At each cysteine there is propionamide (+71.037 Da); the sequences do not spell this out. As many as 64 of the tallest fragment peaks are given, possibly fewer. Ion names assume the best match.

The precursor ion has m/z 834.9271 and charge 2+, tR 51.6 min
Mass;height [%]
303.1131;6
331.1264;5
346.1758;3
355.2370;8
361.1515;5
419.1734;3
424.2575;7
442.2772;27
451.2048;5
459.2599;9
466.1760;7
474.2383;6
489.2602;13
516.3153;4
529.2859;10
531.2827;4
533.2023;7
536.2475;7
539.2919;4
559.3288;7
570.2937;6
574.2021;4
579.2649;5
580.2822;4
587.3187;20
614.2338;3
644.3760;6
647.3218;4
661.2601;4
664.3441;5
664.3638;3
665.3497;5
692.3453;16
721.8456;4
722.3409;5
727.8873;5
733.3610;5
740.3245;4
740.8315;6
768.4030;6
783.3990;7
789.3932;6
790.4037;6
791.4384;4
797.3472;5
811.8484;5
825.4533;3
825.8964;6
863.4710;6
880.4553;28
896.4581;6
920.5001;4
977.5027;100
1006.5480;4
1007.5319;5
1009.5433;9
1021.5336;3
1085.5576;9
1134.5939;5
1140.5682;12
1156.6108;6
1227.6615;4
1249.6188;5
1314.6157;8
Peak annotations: int. QC = 303.1131, b3 = 355.2370, y4 = 442.2772, int. QCY = 466.1760, y9^2 = 489.2602, b4 = 529.2859, y5-H2O = 539.2919, int. LQCY = 579.2649, b5 = 692.3453, y12^2 = 721.8456, y12^2 13C = 722.3409, y7 = 783.3990, b6 = 789.3932, y8 = 880.4553, y9 = 977.5027, y10 = 1140.5682, y11 = 1314.6157
Peptide call: LLQCYPPPEDPAVR - 99%
Modified residues: only the fixed ones; Formula: C75H117N19O22S; Theoretical neutral mass: 1667.8341 Da; Cleavages seen: 7 of 13; Neutral mass: 1667.840 Da; Residues whose order the peaks leave open: P8-D10, P11-R14
Likely co-fragmented peptide: AMSQDGASQFQEVIR/2 at m/z 833.90, with y4 = 516.3153, b5 = 533.2023, y5 = 644.3760, b7 = 661.2601, y6 = 791.4384, y10 = 1134.5939, y11 = 1249.6188

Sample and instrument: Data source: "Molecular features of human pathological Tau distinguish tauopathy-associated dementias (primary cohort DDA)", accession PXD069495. Sample organism: Homo sapiens. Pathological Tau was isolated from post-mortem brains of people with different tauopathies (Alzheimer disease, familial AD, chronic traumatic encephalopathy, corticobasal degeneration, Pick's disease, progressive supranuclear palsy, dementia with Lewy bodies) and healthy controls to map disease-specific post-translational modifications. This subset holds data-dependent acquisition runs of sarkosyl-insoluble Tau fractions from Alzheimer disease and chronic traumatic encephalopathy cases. Conditions of this sample: material: cerebral cortex; clinical group: chronic traumatic encephalopathy; extract: sarkosyl-insoluble fraction. Proteins were proteolysed with trypsin. The measurements were made on timsTOF Pro.